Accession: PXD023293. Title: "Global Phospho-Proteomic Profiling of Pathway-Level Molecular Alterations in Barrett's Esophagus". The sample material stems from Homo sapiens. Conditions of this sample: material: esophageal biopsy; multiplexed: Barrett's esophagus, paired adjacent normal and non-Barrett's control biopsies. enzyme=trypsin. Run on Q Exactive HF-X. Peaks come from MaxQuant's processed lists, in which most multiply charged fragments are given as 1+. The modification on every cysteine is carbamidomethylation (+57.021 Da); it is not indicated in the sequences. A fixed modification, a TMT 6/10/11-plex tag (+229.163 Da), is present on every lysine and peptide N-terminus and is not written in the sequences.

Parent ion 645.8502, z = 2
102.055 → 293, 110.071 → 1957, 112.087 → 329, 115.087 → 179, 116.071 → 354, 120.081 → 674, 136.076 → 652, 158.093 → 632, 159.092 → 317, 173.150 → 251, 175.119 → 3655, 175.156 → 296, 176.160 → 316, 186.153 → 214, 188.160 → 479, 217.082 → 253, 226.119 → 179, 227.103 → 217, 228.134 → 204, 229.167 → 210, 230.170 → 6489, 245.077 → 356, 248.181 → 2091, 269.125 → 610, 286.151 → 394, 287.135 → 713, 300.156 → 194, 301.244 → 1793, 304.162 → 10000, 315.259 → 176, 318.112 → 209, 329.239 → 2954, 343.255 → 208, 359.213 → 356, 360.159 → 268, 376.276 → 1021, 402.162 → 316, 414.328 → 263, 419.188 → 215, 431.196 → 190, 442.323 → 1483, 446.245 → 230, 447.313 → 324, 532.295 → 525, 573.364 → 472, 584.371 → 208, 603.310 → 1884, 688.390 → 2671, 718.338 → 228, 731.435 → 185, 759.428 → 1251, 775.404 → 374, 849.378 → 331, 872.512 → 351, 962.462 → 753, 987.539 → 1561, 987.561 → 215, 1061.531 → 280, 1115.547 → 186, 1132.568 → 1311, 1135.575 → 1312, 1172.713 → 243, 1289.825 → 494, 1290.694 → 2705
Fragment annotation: 175.12 y_1 +R, 304.16 y_2 +E, 419.19 y_3 +D, 603.31 y_5 +AL, 718.34 y_6 +D, 849.38 y_7 +M, 962.46 y_8 +I, 329.24 b_1 +V, 442.32 b_2 +I, 573.36 b_3 +M, 688.39 b_4 +D, 759.43 b_5 +A, 872.51 b_6 +L, 987.54 b_7 +D, 158.09 y_1-NH3, 286.15 y_2-H2O, 287.14 y_2-NH3, 402.16 y_3-NH3, 301.24 a_1, 414.33 a_2, 731.44 a_5, 1290.69 p, 217.08 internal DE-CO, 245.08 internal DE, 300.16 internal DAL, 318.11 internal MDA, 360.16 internal IMD, 431.20 internal IMDA, 102.06 imm E, 112.09 imm R-NH3, 230.17 tag ion
Top candidate: VIMDALDER
Est. probability: 99%
PTMs: only the fixed ones | Chemical formula: C52[13C]4H96N13[15N]O18S | Calculated monoisotopic mass: 1289.6852 Da | Error: +0.5 ppm | Matched intensity: 72% | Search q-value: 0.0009 | Protein's organism: Homo sapiens | Neutral mass: 1289.686 Da